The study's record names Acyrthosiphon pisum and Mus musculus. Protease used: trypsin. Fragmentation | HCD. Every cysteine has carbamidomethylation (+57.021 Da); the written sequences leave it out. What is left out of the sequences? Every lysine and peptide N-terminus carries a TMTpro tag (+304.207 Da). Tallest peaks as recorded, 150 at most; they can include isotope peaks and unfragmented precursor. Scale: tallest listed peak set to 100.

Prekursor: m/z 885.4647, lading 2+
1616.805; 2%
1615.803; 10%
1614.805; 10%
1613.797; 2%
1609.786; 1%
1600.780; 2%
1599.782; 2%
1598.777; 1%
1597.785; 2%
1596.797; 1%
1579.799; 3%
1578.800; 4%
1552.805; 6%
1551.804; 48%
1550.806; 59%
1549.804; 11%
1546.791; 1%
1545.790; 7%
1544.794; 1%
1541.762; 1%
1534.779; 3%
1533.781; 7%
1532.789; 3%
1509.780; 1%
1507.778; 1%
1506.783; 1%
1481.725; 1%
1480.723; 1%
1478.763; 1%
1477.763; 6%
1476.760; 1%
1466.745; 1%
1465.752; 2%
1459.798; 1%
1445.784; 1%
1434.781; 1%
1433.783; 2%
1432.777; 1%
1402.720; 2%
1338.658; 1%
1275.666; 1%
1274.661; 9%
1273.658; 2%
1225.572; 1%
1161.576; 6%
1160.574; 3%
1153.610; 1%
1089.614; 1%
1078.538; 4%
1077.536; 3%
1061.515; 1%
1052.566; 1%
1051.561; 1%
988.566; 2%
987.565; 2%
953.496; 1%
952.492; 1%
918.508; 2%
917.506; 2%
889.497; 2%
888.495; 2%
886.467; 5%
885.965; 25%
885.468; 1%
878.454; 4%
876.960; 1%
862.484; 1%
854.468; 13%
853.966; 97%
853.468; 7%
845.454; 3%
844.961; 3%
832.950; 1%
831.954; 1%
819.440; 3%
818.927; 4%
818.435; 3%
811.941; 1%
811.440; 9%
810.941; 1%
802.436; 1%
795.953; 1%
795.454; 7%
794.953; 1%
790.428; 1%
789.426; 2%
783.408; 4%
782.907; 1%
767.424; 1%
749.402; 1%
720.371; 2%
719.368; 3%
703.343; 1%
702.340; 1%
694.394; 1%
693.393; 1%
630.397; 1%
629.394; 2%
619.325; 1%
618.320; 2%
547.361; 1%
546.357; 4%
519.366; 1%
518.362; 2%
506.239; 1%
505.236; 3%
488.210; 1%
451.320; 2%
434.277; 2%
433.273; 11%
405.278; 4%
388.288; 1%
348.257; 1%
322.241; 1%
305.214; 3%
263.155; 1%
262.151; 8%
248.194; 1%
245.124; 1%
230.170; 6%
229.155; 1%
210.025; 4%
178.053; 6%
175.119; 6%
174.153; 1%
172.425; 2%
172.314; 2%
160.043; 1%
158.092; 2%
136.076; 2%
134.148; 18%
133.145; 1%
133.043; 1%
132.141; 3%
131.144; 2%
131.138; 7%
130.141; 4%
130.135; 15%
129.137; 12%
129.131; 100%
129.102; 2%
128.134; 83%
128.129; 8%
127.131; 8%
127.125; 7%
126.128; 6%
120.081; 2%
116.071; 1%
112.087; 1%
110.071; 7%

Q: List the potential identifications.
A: QLM[Oxidation]CVVTLGGESR (very strong)

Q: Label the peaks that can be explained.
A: 112.087 imm. R-NH3, 126.128 reporter ion, 127.125 reporter ion, 127.131 reporter ion, 128.129 reporter ion, 128.134 reporter ion, 129.131 reporter ion, 129.137 reporter ion, 130.135 reporter ion, 130.141 reporter ion, 131.138 reporter ion, 131.144 reporter ion, 132.141 reporter ion, 133.043 imm. C(cam), 133.145 reporter ion, 134.148 reporter ion, 158.092 y1-NH3, 175.119 y1, 245.124 y2-NH3, 262.151 y2, 263.155 y2 iso1, 305.214 intact tag, 405.278 a1, 433.273 b1, 434.277 b1 iso1, 488.210 y5-NH3, 505.236 y5, 506.239 y5 iso1, 518.362 a2, 519.366 a2 iso1, 546.357 b2, 547.361 b2 iso1, 618.320 y6, 619.325 y6 iso1, 629.394 b3-CH4SO, 630.397 b3-CH4SO iso1, 693.393 b3, 694.394 b3 iso1, 702.340 y7-NH3, 703.343 y7-NH3 iso1, 719.368 y7, 720.371 y7 iso1, 789.426 b4-CH4SO, 790.428 b4-CH4SO iso1, 818.435 y8, 819.440 y8 iso1, 853.468 precursor-CH4SO^2, 885.468 precursor^2, 888.495 b5-CH4SO, 889.497 b5-CH4SO iso1, 917.506 y9, 918.508 y9 iso1, 952.492 b5, 987.565 b6-CH4SO, 1051.561 b6, 1052.566 b6 iso1, 1077.536 y10, 1160.574 y11-CH4SO, 1273.658 y12-CH4SO

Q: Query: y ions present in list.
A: y1, y2, y5, y6, y7, y8, y9 and y10.